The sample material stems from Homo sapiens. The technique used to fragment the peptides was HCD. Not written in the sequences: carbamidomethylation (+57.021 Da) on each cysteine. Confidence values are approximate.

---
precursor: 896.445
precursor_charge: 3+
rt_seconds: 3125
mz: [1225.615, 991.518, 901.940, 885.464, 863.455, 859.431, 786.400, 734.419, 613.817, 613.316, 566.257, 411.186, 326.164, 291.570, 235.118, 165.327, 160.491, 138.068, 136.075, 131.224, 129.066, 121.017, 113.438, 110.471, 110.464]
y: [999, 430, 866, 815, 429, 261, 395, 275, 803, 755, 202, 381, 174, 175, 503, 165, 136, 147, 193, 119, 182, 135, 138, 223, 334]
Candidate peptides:
#1 PPSEYVIVPSTYEPHQEGEFILR, 0.90
Explained intensity: 74%
Backbone bonds with an ion: 7 of 22
From protein: Calpain-3 (CAPN3, P20807)
Taxon: Homo sapiens
Order not shown by the fragments: P1-E4, Y5-I7, P9-E13, P14-H15, G18-R23
Labelled peaks: 136.075 -> imm. Y, 235.118 -> int PH, 411.186 -> b4, 613.316 -> y10++, 613.817 -> y10++ isotope, 734.419 -> y6, 786.400 -> b7, 863.455 -> y7, 885.464 -> b8, 901.940 -> y15++, 991.518 -> y8, 1225.615 -> y10